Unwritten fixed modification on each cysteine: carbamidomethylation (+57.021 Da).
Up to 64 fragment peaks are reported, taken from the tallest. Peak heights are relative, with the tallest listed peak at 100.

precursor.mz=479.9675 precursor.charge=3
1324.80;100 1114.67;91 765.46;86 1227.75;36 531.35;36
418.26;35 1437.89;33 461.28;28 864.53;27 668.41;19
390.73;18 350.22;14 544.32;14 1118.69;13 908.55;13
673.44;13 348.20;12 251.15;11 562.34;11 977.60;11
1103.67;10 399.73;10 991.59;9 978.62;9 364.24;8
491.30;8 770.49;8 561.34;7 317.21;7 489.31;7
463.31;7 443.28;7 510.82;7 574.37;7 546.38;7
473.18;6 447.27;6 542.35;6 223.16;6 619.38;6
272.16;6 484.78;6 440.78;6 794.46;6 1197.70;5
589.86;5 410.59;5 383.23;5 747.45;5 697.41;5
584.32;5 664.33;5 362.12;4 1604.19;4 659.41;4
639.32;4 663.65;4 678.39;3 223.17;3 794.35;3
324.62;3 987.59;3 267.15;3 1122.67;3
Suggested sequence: IPIHIVPHITIGK
Est. probability: 99%
PTMs: none
Theoretical neutral mass: 1436.8868 Da
Error: -4.2 ppm
Share of listed intensity explained: 75%
From protein: Lys-63-specific deubiquitinase BRCC36 (Brcc3, P46737)
Measured neutral mass: 1436.881 Da
Peptide ends: one end was not made by the enzyme
Fragment annotation:
223.16 → internal IH-CO
251.15 → internal IH
272.16 → internal TIG
317.21 → y(3)
348.20 → internal PIH
350.22 → internal HIV
364.24 → internal IHI
383.23 → y(7)^2
418.26 → y(4)
443.28 → b(4)-H2O
447.27 → internal HIVP
461.28 → b(4)
489.31 → y(9)^2
510.82 → b(9)^2
531.35 → y(5)
546.38 → a(5)
561.34 → b(10)^2
574.37 → b(5)
668.41 → y(6)
673.44 → b(6)
747.45 → y(7)-H2O
765.46 → y(7)
770.49 → b(7)
864.53 → y(8)
977.60 → y(9)
1103.67 → b(10)-H2O
1114.67 → y(10)
1227.75 → y(11)
1324.80 → y(12)
1437.89 → p

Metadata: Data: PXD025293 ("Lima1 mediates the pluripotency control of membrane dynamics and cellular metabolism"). The biological source of the sample is Mus musculus. Conditions of this sample: treatment: proximity-dependent biotinylation of Lima1 interactors; extract: anti-biotin antibody enrichment of biotinylated peptides. For digestion, trypsin was used. Note that the instrument was timsTOF Pro. Processing: isotope clusters collapsed and converted to charge 1; other peaks left as measured.